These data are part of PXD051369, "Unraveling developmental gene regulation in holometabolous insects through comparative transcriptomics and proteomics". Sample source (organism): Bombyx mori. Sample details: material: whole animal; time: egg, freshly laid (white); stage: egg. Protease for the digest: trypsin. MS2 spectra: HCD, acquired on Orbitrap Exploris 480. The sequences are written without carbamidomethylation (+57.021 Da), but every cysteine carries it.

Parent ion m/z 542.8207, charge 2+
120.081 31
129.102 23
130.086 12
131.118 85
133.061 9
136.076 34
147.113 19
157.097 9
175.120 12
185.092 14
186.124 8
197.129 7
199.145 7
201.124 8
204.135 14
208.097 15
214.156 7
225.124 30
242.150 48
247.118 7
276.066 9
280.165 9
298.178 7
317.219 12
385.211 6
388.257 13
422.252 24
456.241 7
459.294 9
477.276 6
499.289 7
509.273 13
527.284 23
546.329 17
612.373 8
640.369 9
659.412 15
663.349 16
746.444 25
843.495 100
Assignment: LQPSLSAALGK [confident, 99%]
Chemical formula: C48H85N13O15
Monoisotopic mass: 1083.6288 Da
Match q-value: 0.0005
Order taken from the database: L1-Q2
Fragment assignments:
147.113	y(1)
204.135	y(2)
317.219	y(3)
388.257	y(4)
459.294	y(5)
546.329	y(6)
659.412	y(7)
746.444	y(8)
843.495	y(9)
422.252	y(9) 2+
242.150	b(2)
129.102	y(1)-H2O
130.086	y(1)-NH3
186.124	y(2)-H2O
477.276	y(10)-H2O 2+
225.124	b(2)-NH3
214.156	a(2)
157.097	internal PS-CO
185.092	internal PS
201.124	internal SL
280.165	internal PSL-H2O
298.178	internal PSL
385.211	internal PSLS
527.284	internal PSLSAA